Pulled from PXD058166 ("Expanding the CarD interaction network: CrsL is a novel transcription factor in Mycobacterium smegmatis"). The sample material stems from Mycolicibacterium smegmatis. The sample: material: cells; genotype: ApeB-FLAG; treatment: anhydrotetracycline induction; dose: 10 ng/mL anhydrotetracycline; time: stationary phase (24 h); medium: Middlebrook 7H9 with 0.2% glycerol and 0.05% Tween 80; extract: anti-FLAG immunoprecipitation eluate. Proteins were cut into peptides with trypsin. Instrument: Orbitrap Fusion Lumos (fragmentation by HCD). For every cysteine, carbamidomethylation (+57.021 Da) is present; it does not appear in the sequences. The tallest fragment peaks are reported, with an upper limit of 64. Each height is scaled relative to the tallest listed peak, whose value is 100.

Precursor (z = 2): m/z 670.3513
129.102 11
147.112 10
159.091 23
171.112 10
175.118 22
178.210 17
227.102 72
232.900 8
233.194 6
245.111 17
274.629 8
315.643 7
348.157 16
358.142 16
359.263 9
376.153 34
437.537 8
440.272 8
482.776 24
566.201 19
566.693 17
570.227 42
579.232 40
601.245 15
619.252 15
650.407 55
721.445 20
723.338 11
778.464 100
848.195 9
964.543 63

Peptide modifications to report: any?
Yes. Mods: acetylation on the N-terminus.

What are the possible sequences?
(+42.01)-TTMWGAPIHKR
Assignment confidence: firm, 99%

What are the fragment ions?
159.091: imm(W)
175.118: y1
227.102: b2-H2O
245.111: b2
348.157: a3
358.142: b3-H2O
376.153: b3
440.272: y3
482.776: y8 2+
601.245: b5-H2O
619.252: b5
650.407: y5
721.445: y6
778.464: y7
964.543: y8

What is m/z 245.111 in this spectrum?
The annotation at m/z 245.111 is b2, which stands for the first 2 residues (TT), charge 1+.

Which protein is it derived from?
Hexapeptide transferase family protein (MSMEI_1024, I7FB24), residues 2 to 12.

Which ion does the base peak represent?
The peak at m/z 778.464 is the ion y7, which here means the last 7 residues (GAPIHKR), charge 1+.